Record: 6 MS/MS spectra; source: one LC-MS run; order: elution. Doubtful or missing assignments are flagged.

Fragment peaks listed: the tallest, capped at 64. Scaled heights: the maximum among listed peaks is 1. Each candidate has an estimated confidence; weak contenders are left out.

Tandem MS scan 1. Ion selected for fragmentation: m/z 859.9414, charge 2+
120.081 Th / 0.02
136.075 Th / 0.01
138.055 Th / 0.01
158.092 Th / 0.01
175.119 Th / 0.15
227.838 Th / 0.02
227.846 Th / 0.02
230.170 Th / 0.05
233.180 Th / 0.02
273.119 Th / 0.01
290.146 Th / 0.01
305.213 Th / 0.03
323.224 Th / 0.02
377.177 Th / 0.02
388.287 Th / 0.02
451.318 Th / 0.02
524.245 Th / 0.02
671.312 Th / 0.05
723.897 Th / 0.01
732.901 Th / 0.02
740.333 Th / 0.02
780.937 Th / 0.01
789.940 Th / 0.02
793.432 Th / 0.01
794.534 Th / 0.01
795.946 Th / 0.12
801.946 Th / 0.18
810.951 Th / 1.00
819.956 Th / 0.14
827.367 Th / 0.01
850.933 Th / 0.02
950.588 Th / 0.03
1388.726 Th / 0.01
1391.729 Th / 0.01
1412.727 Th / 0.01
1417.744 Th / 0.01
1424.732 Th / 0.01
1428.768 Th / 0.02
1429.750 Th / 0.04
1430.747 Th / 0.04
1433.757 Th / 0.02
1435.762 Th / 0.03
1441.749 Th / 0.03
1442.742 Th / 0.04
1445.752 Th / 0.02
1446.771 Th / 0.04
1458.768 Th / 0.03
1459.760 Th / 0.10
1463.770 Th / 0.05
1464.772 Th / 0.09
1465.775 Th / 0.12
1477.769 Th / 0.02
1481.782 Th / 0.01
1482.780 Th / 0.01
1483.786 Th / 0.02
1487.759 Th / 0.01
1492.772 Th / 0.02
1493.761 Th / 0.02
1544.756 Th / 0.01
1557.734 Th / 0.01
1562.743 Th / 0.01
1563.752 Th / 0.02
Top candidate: (tmtpro)-GK(tmtpro)SS(ph)FFSDR (fairly confident); else (tmtpro)-GK(tmtpro)S(ph)SFFSDR (doubtful)
Bond coverage: 6 of 8; From protein: ATP-dependent RNA helicase DDX3X (DDX3X, O00571)
Assigned peaks (top candidate): 175.119 is y1; 290.146 is y2; 377.177 is y3; 524.245 is y4; 671.312 is y5; 794.534 is b2; 1544.756 is b8; 158.092 is y1-NH3; 273.119 is y2-NH3; 740.333 is y6-H3PO4; 827.367 is y7-H3PO4; 950.588 is b4-H3PO4; 1446.771 is b8-H3PO4; 723.897 is b8-H3PO4++; 810.951 is prec-H3PO4++; 850.933 is prec-H2O++; 120.081 is immonium F; 305.213 is cleaved tag

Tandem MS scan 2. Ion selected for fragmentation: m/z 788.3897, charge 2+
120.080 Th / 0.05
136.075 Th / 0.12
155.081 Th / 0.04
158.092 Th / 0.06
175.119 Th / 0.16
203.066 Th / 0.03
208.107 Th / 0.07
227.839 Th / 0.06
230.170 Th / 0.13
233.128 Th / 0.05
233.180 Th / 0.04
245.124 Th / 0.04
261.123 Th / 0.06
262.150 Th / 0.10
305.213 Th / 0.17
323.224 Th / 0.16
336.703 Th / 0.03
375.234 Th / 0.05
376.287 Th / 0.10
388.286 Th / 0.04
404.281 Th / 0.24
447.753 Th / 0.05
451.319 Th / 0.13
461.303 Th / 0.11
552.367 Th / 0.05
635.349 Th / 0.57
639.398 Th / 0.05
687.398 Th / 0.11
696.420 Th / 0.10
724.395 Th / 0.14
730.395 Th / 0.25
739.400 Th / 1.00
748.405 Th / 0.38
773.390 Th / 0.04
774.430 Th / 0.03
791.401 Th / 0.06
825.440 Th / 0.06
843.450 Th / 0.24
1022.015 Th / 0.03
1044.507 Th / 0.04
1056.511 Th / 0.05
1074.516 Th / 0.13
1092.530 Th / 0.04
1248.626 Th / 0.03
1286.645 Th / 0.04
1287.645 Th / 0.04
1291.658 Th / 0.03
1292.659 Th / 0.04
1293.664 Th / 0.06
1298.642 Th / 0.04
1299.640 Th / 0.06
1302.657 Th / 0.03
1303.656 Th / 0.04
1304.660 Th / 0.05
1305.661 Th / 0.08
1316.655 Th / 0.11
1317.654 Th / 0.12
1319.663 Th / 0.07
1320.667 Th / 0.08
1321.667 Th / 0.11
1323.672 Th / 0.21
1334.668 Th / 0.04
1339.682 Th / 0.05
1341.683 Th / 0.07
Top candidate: (tmtpro)-VGPESS(ph)PYLSR (confident)
Bond coverage: 8 of 10; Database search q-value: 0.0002; From protein: PDZ domain-containing protein 4 (PDZD4, Q76G19)
Assigned peaks: 175.119 is y1; 262.150 is y2; 375.234 is y3; 635.349 is y5; 404.281 is b1; 461.303 is b2; 687.398 is b4; 774.430 is b5; 158.092 is y1-NH3; 245.124 is y2-NH3; 791.401 is y7-H3PO4; 1074.516 is y10-H3PO4; 843.450 is b6-H3PO4; 376.287 is a1; 739.400 is prec-H3PO4++; 155.081 is GP internal; 233.128 is PY-CO internal; 261.123 is PY internal; 136.075 is immonium Y; 305.213 is cleaved tag

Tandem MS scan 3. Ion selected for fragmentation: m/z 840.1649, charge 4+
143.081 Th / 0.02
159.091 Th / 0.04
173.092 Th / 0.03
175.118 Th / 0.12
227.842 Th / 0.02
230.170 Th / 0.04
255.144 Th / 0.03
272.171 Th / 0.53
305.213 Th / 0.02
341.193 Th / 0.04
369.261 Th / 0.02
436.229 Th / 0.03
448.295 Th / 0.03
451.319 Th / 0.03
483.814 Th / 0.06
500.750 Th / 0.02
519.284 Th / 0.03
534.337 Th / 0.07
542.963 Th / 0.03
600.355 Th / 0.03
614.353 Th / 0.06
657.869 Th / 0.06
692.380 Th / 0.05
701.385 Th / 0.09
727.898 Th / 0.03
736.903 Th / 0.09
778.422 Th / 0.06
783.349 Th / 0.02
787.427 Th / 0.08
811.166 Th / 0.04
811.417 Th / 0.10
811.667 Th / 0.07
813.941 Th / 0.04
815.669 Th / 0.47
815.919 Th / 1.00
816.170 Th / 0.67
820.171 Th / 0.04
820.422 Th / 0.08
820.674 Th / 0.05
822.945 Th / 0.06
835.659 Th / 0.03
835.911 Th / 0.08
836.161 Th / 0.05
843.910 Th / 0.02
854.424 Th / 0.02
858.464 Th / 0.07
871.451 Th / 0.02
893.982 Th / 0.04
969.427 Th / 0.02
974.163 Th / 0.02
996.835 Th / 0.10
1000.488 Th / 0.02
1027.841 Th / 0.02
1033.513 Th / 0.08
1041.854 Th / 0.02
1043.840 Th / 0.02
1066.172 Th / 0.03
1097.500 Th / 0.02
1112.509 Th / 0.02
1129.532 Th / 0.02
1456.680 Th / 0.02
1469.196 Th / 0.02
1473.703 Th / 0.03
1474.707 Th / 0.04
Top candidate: (tmtpro)-K(tmtpro)ASATC(cam)SSATAAASSGLEEWTSRS(ph)PR (fairly confident)
Bond coverage: 16 of 25; From protein: OTU domain-containing protein 5 (OTUD5, Q96G74)
Assigned peaks: 175.118 is y1; 272.171 is y2; 783.349 is y6; 969.427 is y7; 369.261 is b1++; 448.295 is b3++; 483.814 is b4++; 534.337 is b5++; 614.353 is b6++; 657.869 is b7++; 701.385 is b8++; 736.903 is b9++; 787.427 is b10++; 822.945 is b11++; 858.464 is b12++; 893.982 is b13++; 255.144 is y2-NH3; 341.193 is y3-H3PO4; 871.451 is y7-H3PO4; 436.229 is y7-H3PO4++; 1000.488 is y8-H3PO4; 500.750 is y8-H3PO4++; 1129.532 is y9-H3PO4; 1473.703 is y13-H3PO4; 843.910 is y16-H3PO4++; 692.380 is b8-H2O++; 727.898 is b9-H2O++; 778.422 is b10-H2O++; 813.941 is b11-H2O++; 815.669 is prec-H3PO4++++; 835.659 is prec-H2O++++; 835.911 is prec-NH3++++; 143.081 is AA internal; 173.092 is AT internal; 159.091 is immonium W; 305.213 is cleaved tag; 815.919 is prec-H3PO4++++ iso1; 816.170 is prec-H3PO4++++ iso2; 836.161 is prec-NH3++++ iso1; 1474.707 is y13-H3PO4 iso1

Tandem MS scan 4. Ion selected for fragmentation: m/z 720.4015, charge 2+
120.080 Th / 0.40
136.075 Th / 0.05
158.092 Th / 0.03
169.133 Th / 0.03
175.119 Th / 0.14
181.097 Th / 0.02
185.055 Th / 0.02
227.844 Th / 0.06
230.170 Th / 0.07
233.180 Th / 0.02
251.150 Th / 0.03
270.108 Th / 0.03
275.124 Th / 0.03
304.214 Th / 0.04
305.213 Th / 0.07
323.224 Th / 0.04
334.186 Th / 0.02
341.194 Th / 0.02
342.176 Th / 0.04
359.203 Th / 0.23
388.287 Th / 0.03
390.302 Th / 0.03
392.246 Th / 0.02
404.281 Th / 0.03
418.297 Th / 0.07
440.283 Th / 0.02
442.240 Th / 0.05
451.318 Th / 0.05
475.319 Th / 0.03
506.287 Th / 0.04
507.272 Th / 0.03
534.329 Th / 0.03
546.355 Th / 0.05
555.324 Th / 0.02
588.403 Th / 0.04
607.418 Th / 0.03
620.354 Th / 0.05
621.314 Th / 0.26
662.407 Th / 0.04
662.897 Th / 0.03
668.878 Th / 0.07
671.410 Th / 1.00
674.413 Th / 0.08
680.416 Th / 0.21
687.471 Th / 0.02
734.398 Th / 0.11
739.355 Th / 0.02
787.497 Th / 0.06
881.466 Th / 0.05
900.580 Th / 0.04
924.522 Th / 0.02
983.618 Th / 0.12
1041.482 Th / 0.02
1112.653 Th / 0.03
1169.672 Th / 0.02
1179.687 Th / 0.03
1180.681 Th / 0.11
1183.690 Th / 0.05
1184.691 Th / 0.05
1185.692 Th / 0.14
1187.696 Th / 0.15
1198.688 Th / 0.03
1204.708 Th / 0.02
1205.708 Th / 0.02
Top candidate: (tmtpro)-LQQLLT(ph)PSR (confident)
Bond coverage: 7 of 8; From protein: DENN domain-containing protein 4B (DENND4B, O75064)
Assigned peaks: 175.119 is y1; 359.203 is y3; 418.297 is b1; 546.355 is b2; 674.413 is b3; 787.497 is b4; 900.580 is b5; 158.092 is y1-NH3; 341.194 is y3-H2O; 342.176 is y3-NH3; 442.240 is y4-H3PO4; 555.324 is y5-H3PO4; 924.522 is y8-H3PO4; 983.618 is b6-H3PO4; 390.302 is a1; 671.410 is prec-H3PO4++; 305.213 is cleaved tag

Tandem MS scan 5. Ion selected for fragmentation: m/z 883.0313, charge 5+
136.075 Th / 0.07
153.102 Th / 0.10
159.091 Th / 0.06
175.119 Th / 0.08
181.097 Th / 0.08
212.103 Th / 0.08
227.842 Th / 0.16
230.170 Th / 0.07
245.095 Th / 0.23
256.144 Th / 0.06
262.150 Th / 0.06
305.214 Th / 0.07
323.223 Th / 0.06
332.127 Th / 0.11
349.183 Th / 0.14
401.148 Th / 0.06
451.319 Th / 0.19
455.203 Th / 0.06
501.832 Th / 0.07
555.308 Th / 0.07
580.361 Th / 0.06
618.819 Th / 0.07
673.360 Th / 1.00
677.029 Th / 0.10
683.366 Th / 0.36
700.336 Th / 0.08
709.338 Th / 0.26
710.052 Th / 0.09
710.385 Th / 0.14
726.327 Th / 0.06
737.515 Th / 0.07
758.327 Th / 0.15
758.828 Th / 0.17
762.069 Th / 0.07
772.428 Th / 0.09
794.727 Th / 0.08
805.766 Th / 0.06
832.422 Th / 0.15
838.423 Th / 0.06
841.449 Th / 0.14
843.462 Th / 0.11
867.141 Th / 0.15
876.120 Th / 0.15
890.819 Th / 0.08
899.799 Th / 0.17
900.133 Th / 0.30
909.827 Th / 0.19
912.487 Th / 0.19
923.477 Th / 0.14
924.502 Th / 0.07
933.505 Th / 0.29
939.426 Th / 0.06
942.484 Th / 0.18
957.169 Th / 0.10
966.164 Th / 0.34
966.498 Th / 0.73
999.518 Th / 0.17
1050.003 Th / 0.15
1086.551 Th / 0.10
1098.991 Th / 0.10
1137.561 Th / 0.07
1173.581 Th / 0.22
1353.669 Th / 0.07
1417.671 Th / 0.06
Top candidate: (tmtpro)-EAAS(ph)QRPLSSSASNRLSVSSLLAAGAPM(ox)SSSAS(ph)VPNLSSR (doubtful); else (tmtpro)-EAASQRPLS(ph)SSASNRLSVSSLLAAGAPM(ox)SSSAS(ph)VPNLSSR (doubtful); else (tmtpro)-EAASQRPLSSSASNRLSVSS(ph)LLAAGAPM(ox)SSSAS(ph)VPNLSSR (doubtful); else (tmtpro)-EAASQRPLSSSASNRLS(ph)VSSLLAAGAPM(ox)SSSAS(ph)VPNLSSR (doubtful)
Assigned peaks (top candidate): 175.119 is y1; 262.150 is y2; 349.183 is y3; 673.360 is y6; 772.428 is y7; 939.426 is y8; 758.327 is y14++; 838.423 is b21+++; 876.120 is b22+++; 899.799 is b23+++; 923.477 is b24+++; 942.484 is b25+++; 966.164 is b26+++; 841.449 is y8-H3PO4; 912.487 is y9-H3PO4; 999.518 is y10-H3PO4; 1086.551 is y11-H3PO4; 1173.581 is y12-H3PO4; 1417.671 is y14-H3PO4; 709.338 is y14-H3PO4++; 726.327 is y14-CH4SO++; 1137.561 is y24-H3PO4++; 212.103 is PN internal; 245.095 is PM(ox) internal; 332.127 is PM(ox)S internal; 305.214 is cleaved tag; 758.828 is y14++ iso1; 900.133 is b23+++ iso1; 966.498 is b26+++ iso1

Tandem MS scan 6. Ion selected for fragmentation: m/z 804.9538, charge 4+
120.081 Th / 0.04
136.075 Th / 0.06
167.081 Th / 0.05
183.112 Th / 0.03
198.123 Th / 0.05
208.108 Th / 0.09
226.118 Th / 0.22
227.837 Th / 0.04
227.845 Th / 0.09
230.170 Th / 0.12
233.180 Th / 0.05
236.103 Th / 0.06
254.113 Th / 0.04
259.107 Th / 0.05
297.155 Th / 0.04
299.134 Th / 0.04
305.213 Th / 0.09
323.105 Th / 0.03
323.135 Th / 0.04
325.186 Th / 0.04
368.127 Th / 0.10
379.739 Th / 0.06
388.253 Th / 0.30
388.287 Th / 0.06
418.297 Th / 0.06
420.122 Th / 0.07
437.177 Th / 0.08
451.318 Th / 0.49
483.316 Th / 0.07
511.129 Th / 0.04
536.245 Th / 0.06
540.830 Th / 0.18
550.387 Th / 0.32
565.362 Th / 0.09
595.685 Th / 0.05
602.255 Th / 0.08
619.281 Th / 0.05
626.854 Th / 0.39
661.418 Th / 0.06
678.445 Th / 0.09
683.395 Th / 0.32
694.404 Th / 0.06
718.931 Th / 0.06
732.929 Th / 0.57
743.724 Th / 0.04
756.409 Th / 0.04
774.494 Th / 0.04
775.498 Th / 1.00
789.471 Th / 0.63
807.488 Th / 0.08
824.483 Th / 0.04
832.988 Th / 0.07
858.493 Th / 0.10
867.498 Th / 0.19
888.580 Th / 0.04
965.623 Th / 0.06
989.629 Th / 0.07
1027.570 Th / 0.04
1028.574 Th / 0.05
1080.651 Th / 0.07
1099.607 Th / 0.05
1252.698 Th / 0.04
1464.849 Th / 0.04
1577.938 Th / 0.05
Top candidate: (tmtpro)-IK(tmtpro)DNGDLVLSS(ph)PSNVTLPQVK(tmtpro) (tentative); else (tmtpro)-IK(tmtpro)DNGDLVLS(ph)SPSNVTLPQVK(tmtpro) (doubtful); else (tmtpro)-IK(tmtpro)DNGDLVLSSPS(ph)NVTLPQVK(tmtpro) (doubtful)
From protein: Glucocorticoid receptor (NR3C1, P04150)
Assigned peaks (top candidate): 451.318 is y1; 550.387 is y2; 678.445 is y3; 775.498 is y4; 388.253 is y4++; 888.580 is y5; 989.629 is y6; 418.297 is b1; 965.623 is b3; 483.316 is b3++; 661.418 is y3-NH3; 379.739 is y4-NH3++; 299.134 is PSN internal; 325.186 is PQV internal; 305.213 is cleaved tag

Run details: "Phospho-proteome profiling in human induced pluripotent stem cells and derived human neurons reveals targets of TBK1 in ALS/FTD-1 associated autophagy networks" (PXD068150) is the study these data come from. This one is from Homo sapiens. The sample: method: TMTpro 18-plex, Orbitrap HCD MS2. Digestion protease: trypsin. Fragmentation used: HCD.